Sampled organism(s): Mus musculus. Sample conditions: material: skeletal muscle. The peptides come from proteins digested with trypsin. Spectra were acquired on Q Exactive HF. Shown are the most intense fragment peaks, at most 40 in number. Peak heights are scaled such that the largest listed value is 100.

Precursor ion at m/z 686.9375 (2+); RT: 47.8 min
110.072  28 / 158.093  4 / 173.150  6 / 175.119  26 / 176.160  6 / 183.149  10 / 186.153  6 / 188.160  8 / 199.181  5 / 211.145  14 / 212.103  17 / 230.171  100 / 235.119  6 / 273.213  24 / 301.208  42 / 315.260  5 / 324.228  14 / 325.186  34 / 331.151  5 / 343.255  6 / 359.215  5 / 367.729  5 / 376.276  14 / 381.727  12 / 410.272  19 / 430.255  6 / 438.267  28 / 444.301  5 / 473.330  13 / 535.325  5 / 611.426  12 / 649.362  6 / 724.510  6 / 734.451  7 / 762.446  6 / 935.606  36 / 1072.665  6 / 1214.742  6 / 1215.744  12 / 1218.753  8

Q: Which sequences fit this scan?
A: {"[TMT6plex]-AHPNLPILIR": 0.99}

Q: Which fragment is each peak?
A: 230.17: whole tag, 301.21: b1, 935.61: y8, 325.19: internal-PNL, 110.07: imm H, 438.27: b2, 175.12: y1, 273.21: a1, 410.27: a2, 212.10: internal-PN, 211.15: internal-LP, 324.23: internal-LPI, 381.73: b5(2+), 611.43: y5, 183.15: internal-LP-CO, 734.45: a5, 762.45: b5, 649.36: b4, 235.12: internal-HP, 430.26: b6(2+), 1072.67: y9, 724.51: y6, 535.33: b3, 158.09: y1-NH3

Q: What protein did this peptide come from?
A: NADH dehydrogenase [ubiquinone] 1 alpha subcomplex subunit 2 (Ndufa2, Q9CQ75), residues 47 to 56.

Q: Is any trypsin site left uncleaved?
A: No site was missed.

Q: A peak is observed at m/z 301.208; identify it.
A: You are looking at b1 at m/z 301.208, which corresponds to the first residue (A), charge 1+.